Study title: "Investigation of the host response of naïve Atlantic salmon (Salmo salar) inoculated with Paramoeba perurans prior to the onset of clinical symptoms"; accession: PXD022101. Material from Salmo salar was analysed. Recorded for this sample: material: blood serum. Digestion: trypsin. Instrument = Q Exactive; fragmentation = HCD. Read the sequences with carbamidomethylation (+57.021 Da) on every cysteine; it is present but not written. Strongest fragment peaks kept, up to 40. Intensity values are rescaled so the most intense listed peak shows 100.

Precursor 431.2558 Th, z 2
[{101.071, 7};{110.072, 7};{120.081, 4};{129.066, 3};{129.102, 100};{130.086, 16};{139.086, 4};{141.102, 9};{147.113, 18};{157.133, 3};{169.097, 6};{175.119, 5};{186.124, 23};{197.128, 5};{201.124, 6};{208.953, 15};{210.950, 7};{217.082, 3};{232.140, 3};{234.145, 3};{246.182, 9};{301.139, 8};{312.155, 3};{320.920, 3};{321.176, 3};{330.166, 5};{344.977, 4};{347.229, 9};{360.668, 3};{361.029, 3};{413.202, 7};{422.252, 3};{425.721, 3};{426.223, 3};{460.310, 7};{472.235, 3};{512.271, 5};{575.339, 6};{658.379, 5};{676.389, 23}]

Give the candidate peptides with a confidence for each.
GKTDITVK 0.99

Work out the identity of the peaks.
129.102 y(1)-H2O, 130.086 y(1)-NH3, 147.113 y(1), 169.097 b(2)-NH3, 186.124 b(2), 246.182 y(2), 312.155 int. TDI-H2O, 330.166 int. TDI, 347.229 y(3), 422.252 prec-H2O(2+), 460.310 y(4), 575.339 y(5), 658.379 y(6)-H2O, 676.389 y(6)